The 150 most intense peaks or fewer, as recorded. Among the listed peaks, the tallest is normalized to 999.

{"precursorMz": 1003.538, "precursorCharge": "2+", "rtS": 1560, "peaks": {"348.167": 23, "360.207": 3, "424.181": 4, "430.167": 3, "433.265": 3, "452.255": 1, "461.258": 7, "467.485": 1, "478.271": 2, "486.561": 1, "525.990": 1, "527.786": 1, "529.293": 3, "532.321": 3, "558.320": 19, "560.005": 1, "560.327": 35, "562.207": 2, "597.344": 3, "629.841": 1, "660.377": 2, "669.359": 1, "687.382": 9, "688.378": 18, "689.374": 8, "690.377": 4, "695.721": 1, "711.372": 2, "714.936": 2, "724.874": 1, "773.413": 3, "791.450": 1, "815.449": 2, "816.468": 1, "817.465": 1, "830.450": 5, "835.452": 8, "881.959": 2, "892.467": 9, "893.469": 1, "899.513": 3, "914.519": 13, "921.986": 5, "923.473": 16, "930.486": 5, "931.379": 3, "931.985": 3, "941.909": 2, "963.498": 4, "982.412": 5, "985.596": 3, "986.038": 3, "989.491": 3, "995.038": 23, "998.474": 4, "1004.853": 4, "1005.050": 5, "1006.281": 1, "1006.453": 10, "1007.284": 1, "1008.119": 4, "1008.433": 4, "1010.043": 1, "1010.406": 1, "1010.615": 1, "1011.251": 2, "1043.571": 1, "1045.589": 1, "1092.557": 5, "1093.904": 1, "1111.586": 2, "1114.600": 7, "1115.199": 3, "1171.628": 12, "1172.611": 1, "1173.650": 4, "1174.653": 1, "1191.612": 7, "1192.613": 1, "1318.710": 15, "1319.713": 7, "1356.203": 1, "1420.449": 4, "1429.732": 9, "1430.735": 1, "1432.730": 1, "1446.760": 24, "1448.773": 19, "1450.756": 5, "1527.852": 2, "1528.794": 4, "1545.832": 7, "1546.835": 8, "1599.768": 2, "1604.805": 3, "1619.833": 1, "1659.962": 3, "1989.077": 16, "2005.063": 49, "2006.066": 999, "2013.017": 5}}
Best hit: KLM(+15.99)WLFGCPLLLDDVAR - 0.60; alternatively KLMW(+15.99)LFGCPLLLDDVAR - 0.10
The site of the modification is ambiguous.
Observed mass: 2005.061 Da
Peak labels, assuming the first: 688.378 (b5), 835.452 (b6), 892.467 (b7), 893.469 (b7 13C), 914.519 (y8), 930.486 (y16-H2O^2), 995.038 (precursor-NH3^2), 1092.557 (b9), 1114.600 (y10), 1171.628 (y11), 1318.710 (b11), 1319.713 (b11 13C), 1528.794 (b13-H2O), 1546.835 (b13), 2006.066 (precursor)

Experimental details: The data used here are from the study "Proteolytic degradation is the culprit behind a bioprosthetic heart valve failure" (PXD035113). The sample comes from Homo sapiens. Protein digestion was performed with trypsin. The peptides were measured on maXis.